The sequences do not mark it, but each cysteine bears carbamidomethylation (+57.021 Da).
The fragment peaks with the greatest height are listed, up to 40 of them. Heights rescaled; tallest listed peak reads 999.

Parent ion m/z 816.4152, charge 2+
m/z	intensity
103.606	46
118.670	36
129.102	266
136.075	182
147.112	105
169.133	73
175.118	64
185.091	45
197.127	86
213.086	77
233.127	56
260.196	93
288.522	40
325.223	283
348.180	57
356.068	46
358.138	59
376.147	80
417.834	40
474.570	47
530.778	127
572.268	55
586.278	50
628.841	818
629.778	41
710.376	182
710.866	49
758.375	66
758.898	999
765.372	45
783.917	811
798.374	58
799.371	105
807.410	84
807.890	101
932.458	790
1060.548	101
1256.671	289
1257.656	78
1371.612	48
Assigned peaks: 136.075 Y immonium, 169.133 int. PV-CO, 175.118 y1, 185.091 a2, 197.127 int. PV, 213.086 b2, 325.223 int. PVK, 358.138 b3-H2O, 376.147 b3, 530.778 y10++, 572.268 b5, 628.841 y12++, 710.376 y13++, 758.898 y14++, 807.410 precursor-H2O++, 807.890 precursor-NH3++, 932.458 y9, 1060.548 y10, 1256.671 y12
Possible identities:
- DPYPVKPGSCGTVVR	90%
Mods: only the fixed ones; Molecular formula: C71H114N20O22S; Error: +1.3 ppm; Intensity explained: 67%; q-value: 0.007; Protein's organism: Marchantia polymorpha; Observed mass: 1630.816 Da; Order not shown by the fragments: P4-V5, P7-V14

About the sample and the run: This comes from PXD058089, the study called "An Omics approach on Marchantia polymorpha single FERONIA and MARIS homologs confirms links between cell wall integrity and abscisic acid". Source species: Marchantia polymorpha. Conditions of this sample: run type: fraction series; material: thallus with rhizoids; pooled conditions: Tak-1, Tak-2, Mpfer-1, Mpmri-1; extract: strong cation exchange fractionation; fraction: SCX fraction 6. Protease: trypsin. Note that the data were acquired on Q Exactive Plus with HCD fragmentation.